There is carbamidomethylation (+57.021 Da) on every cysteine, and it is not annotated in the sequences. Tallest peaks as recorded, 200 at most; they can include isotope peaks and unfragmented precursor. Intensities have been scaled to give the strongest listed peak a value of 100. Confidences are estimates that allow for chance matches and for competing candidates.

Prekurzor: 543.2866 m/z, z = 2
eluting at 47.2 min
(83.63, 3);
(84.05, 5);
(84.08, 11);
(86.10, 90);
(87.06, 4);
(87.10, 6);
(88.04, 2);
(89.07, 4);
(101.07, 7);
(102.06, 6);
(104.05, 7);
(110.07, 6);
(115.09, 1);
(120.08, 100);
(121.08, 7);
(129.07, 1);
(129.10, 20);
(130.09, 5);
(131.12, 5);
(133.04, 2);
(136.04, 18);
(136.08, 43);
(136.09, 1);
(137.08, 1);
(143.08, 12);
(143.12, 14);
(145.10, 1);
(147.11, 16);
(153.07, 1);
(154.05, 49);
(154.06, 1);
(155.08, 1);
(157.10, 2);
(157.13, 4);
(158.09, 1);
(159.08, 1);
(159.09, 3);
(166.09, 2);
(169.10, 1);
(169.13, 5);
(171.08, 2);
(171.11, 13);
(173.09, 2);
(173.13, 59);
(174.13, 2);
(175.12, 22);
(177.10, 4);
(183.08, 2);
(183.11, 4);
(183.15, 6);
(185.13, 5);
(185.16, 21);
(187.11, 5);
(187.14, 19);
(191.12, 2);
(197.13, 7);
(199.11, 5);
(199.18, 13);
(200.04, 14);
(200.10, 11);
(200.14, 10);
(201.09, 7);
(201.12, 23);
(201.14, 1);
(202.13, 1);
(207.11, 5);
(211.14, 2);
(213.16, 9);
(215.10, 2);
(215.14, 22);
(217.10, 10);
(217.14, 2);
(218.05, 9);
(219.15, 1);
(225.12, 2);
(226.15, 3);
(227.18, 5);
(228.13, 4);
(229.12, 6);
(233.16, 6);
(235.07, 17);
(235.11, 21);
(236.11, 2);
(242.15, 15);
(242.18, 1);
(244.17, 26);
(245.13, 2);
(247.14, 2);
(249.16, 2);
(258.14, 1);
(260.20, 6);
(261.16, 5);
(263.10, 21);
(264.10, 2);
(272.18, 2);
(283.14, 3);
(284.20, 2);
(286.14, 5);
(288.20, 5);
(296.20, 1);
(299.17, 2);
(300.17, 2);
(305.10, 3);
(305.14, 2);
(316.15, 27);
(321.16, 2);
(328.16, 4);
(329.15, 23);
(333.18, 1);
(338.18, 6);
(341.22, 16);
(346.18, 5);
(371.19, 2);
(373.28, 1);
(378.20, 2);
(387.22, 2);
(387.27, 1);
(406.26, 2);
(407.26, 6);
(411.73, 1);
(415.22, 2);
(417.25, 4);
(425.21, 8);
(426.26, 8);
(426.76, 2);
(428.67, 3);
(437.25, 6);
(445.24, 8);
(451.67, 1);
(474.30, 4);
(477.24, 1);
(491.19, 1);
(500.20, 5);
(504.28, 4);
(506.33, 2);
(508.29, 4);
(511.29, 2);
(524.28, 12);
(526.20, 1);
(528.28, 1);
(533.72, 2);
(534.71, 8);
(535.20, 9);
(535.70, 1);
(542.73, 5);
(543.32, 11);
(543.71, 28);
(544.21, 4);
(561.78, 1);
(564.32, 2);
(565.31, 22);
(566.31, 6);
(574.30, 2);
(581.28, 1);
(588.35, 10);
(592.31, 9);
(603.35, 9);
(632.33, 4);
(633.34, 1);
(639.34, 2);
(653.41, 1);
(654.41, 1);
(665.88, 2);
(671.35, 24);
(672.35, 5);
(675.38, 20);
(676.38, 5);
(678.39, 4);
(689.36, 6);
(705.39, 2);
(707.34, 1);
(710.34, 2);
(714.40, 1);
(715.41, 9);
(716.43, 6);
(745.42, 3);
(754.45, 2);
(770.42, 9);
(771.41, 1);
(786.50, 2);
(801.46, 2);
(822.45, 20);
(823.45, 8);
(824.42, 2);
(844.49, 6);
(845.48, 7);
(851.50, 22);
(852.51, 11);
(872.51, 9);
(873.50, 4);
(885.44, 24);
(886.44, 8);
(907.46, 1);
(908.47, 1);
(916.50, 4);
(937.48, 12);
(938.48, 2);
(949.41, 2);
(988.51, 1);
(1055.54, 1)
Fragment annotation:
imm. L/I	86.10
imm. L/I iso1	87.10
imm. D	88.04
imm. F	120.08
imm. F iso1	121.08
imm. Y	136.08
imm. Y iso1	137.08
y1-NH3	158.09
a2	173.13
a2 iso1	174.13
y1	175.12
b2-H2O	183.11
b2	201.12
b2 iso1	202.13
b3	316.15
y2-NH3	321.16
y2	338.18
a4	387.22
b4	415.22
y3	425.21
y4	524.28
y5	671.35
y6	770.42
y7	885.44
y7 iso1	886.44
Rank 1: SLDVFVSYR
ID confidence: 99%
Calculated monoisotopic mass: 1084.5553 Da
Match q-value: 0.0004
Source protein: ADP-ribosyl cyclase/cyclic ADP-ribose hydrolase (PSYICH_LOCUS12991, A0A9P0GK66)
Location: 870-878
Protein's organism: Psylliodes chrysocephalus
Observed mass: 1084.559 Da
Order taken from the database: S1-L2

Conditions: The biological material was derived from Psylliodes chrysocephalus. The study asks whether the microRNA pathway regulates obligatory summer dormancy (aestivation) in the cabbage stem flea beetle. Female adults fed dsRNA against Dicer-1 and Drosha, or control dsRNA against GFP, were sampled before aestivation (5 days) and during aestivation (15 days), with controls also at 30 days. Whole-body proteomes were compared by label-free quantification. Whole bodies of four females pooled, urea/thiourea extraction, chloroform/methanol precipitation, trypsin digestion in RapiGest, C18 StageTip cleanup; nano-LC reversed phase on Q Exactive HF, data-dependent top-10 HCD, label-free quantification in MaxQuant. Sample conditions: material: whole body, adult females (pool of 4). Proteins were proteolysed with trypsin. Fragmentation by HCD.